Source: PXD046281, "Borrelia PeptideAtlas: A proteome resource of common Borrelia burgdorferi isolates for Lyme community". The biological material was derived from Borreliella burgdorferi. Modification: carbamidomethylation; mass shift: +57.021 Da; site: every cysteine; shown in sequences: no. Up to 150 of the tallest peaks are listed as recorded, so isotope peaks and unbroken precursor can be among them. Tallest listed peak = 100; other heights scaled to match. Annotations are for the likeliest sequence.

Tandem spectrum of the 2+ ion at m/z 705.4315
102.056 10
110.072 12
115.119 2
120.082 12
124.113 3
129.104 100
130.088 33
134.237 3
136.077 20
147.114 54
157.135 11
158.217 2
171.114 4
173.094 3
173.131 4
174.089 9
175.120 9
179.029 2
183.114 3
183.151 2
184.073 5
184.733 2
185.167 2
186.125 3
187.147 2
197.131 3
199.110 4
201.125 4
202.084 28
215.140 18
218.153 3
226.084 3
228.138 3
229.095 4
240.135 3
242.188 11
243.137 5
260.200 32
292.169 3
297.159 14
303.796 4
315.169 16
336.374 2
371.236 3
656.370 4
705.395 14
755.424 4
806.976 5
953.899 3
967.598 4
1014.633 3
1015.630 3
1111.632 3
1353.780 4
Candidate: unknown
Observed mass: 1408.848 Da